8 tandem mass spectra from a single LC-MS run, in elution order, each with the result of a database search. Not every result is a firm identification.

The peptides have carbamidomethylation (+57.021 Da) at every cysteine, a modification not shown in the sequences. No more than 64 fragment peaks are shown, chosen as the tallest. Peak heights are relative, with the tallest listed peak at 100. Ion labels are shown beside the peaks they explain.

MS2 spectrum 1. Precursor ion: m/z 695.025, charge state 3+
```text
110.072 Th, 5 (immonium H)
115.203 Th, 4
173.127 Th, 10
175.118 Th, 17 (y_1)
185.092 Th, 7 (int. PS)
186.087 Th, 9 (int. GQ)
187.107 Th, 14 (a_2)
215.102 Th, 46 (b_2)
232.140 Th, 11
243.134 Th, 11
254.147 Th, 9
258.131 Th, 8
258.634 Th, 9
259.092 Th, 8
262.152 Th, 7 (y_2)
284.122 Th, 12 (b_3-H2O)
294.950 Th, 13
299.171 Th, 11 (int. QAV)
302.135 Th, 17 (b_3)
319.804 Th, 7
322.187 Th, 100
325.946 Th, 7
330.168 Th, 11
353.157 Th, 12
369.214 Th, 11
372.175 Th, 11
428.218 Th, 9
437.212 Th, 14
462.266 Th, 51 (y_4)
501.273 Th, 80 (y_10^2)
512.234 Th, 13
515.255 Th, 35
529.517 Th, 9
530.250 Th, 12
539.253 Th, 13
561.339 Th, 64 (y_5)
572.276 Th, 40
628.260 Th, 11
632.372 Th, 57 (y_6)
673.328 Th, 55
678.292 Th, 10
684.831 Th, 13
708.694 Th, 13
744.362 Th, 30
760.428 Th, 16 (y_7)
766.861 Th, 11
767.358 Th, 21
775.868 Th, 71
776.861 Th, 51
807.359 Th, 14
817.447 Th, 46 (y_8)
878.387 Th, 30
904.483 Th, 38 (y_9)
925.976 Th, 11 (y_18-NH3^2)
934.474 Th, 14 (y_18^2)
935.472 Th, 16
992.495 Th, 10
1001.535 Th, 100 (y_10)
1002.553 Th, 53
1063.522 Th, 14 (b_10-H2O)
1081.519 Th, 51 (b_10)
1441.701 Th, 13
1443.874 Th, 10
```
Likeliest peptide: VDSIQVHSSQPSGQAVTVSR with an M+1 precursor
How sure: strong, 90%
Formula: C86H144N28O32; Source protein: Semaphorin-6A (SEMA6A, Q9H2E6); Species: Homo sapiens

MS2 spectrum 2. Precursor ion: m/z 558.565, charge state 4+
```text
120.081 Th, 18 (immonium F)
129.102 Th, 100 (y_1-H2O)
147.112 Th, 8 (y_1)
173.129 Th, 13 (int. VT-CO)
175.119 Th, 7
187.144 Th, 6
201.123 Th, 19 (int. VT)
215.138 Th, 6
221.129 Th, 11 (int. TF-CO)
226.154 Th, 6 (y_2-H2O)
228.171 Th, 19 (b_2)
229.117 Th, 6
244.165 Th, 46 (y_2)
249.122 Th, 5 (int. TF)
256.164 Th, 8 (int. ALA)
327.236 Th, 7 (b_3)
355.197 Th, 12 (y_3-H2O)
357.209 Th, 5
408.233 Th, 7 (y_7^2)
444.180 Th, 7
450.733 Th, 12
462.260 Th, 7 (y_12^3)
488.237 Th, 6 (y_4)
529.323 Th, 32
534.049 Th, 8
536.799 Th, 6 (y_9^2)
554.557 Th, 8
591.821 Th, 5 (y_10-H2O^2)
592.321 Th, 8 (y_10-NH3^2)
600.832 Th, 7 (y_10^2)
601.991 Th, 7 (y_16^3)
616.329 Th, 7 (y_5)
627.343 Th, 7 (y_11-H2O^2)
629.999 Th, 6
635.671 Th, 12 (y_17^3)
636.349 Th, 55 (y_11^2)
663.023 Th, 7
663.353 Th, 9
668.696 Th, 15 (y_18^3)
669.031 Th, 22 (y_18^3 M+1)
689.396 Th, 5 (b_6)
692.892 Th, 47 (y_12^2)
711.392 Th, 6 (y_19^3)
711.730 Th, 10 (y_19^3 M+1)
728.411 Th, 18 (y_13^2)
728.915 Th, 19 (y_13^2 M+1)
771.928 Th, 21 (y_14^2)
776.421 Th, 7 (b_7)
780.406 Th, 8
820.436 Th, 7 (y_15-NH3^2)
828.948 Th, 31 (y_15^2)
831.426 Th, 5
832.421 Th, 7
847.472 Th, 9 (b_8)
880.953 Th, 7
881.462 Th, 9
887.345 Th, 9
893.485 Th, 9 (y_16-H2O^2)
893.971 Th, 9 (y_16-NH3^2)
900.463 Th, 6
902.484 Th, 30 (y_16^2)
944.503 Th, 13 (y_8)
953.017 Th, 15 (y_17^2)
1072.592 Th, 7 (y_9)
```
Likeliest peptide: VKVTFNSALAQKEAKKDEPK
How sure: very strong, 99%
Formula: C99H167N27O31; Source protein: Integral membrane protein 2B (ITM2B, Q9Y287); Species: Homo sapiens

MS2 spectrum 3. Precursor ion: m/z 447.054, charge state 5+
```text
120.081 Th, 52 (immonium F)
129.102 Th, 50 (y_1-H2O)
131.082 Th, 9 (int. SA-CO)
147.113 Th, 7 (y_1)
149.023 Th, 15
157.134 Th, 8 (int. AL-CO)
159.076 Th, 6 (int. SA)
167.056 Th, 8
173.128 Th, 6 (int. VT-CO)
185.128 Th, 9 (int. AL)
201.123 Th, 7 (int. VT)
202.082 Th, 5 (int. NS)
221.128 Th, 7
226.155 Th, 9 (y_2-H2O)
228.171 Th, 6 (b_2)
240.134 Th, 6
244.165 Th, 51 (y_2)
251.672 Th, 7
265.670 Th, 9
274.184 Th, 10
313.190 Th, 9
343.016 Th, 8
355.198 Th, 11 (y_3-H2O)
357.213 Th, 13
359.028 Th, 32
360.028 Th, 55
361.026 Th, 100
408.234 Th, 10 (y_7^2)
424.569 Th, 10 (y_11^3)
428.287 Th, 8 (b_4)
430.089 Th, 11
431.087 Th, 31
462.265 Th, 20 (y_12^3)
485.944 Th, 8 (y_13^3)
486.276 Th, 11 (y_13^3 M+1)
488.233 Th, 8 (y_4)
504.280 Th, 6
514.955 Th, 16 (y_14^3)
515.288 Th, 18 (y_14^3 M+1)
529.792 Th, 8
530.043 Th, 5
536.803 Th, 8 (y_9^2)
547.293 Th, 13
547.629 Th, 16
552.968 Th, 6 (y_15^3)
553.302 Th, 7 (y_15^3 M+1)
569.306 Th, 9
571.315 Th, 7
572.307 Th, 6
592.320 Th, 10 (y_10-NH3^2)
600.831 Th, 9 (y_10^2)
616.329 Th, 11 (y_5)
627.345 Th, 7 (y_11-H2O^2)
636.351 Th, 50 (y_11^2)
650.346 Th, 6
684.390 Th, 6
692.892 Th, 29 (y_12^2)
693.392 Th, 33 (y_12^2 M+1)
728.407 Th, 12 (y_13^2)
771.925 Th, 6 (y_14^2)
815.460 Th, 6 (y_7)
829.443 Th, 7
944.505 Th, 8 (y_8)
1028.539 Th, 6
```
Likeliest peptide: VKVTFNSALAQKEAKKDEPK
How sure: very strong, 99%
Formula: C99H167N27O31; Source protein: Integral membrane protein 2B (ITM2B, Q9Y287); Species: Homo sapiens

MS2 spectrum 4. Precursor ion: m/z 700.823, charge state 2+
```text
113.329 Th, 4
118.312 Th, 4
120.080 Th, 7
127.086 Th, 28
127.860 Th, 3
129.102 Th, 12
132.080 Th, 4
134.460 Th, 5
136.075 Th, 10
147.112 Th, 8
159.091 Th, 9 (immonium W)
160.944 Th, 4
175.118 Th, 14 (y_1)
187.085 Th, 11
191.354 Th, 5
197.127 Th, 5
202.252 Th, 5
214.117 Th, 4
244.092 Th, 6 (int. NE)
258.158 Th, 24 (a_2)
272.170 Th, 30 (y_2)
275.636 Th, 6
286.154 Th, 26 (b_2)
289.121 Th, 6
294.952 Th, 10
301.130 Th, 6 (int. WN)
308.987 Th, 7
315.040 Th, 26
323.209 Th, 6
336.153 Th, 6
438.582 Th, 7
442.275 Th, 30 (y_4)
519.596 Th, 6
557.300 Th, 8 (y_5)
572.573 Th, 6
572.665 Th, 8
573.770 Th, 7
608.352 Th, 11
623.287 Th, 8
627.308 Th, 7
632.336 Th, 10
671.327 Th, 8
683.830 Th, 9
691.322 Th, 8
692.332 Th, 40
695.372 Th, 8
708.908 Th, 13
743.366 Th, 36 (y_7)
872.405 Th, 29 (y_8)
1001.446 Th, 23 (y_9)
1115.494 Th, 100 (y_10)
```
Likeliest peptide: VWNEEGEDGLPR
How sure: very strong, 99%
Formula: C60H89N17O22; Source protein: Transforming growth factor beta receptor type 3 (TGFBR3, Q03167); Species: Homo sapiens

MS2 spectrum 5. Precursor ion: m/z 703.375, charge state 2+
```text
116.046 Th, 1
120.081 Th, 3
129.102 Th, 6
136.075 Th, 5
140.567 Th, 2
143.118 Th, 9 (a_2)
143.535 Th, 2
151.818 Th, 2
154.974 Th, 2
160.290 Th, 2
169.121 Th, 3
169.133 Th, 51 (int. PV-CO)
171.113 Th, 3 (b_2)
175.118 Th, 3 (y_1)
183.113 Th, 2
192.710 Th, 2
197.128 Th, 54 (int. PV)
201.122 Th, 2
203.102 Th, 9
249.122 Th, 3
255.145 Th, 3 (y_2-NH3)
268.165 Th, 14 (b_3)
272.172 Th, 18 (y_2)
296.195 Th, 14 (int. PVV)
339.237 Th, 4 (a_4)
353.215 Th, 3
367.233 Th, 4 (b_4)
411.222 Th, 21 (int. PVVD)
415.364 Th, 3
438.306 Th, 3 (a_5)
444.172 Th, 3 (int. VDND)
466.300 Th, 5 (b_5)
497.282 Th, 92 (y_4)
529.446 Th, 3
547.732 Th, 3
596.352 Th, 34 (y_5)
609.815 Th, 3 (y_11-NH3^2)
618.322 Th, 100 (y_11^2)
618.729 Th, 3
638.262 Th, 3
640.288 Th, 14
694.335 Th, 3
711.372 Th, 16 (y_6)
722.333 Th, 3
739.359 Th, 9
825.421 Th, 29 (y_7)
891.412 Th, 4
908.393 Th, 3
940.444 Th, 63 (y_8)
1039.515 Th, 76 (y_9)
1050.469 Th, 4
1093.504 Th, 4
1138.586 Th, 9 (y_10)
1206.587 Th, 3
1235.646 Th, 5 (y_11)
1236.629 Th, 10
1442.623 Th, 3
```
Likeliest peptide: GLPVVDNDVPQPR
How sure: very strong, 99%
Formula: C61H100N18O20; Source protein: Semaphorin-4F (SEMA4F, O95754); Species: Homo sapiens

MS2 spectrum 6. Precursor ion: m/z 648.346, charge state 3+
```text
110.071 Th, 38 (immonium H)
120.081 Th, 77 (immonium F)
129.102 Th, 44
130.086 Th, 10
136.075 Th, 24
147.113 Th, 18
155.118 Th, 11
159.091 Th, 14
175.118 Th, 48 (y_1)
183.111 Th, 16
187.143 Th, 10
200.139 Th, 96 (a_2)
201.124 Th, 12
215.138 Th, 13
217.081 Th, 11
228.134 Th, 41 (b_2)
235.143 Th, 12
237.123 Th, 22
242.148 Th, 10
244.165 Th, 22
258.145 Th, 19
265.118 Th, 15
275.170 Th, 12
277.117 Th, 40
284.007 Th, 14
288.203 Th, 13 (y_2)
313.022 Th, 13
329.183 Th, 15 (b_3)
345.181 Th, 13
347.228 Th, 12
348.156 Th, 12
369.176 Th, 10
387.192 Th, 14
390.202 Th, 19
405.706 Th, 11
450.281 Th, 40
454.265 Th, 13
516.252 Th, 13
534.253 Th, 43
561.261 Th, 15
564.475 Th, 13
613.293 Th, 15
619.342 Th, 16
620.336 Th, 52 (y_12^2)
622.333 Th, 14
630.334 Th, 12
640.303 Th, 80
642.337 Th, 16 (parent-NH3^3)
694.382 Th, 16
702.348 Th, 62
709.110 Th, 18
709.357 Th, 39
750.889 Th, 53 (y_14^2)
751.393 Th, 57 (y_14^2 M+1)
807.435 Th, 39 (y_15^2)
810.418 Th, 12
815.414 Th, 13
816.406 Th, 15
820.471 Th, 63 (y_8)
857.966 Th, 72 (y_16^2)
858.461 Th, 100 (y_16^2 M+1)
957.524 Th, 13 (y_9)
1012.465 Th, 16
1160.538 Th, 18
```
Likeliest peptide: NITLNFGPQHPAAHGVLR with an M+1 precursor
How sure: weak, 55%
Other possibilities: NITLN[+0.9840]FGPQHPAAHGVLR, very weak, 30%; something else, very weak, 15%
The extra dalton could be deamidation or an isotope peak.
Source protein: NADH dehydrogenase [ubiquinone] iron-sulfur protein 2, mitochondrial (NDUFS2, O75306); Species: Homo sapiens

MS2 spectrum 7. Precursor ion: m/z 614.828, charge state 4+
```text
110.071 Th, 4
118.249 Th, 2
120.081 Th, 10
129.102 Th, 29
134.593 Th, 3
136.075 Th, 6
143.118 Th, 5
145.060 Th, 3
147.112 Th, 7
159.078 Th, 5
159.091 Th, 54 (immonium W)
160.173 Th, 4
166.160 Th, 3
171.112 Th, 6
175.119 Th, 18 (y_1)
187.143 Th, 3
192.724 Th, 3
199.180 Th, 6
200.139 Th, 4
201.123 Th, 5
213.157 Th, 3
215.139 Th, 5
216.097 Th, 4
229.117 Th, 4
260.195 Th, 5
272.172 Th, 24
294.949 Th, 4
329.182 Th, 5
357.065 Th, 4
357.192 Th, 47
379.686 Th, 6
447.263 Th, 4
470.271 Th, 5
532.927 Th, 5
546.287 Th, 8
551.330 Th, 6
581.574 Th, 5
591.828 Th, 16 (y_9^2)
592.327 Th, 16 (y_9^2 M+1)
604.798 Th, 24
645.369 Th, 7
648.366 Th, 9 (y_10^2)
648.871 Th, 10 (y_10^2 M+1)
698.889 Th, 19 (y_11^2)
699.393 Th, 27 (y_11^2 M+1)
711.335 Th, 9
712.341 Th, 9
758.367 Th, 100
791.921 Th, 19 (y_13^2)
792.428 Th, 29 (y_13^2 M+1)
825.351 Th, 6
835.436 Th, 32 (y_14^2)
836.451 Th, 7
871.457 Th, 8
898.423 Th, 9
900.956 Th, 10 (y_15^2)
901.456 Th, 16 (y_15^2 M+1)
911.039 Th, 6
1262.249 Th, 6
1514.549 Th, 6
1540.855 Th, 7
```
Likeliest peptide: KLPSTQMSGETLQRPVWNINR with an M+1 precursor
How sure: strong, 90%
Formula: C106H175N33O32S; Source protein: Leucine-rich repeats and immunoglobulin-like domains protein 2 (LRIG2, O94898); Species: Homo sapiens

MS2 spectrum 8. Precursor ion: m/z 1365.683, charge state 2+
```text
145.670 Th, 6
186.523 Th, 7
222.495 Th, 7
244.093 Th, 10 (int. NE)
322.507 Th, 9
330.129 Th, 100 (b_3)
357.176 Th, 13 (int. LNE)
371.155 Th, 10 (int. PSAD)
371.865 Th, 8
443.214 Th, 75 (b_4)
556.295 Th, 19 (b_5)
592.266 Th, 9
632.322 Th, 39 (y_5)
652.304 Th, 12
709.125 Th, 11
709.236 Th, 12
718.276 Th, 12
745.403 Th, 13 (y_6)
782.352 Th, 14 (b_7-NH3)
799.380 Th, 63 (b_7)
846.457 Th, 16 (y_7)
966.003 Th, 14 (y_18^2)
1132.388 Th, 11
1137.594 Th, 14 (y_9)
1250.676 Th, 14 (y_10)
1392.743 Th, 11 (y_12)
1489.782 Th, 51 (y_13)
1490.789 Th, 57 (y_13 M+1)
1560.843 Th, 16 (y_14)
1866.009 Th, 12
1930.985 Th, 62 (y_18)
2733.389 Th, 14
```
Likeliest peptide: DDVILNEPSADAPAALYQTIEENIK with an M+1 precursor
How sure: strong, 90%
Formula: C119H189N29O44; Source protein: Integral membrane protein 2B (ITM2B, Q9Y287); Species: Homo sapiens

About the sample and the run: The sample was taken from Homo sapiens. Proteins were subjected to digestion with trypsin. Tandem mass spectra were obtained by HCD.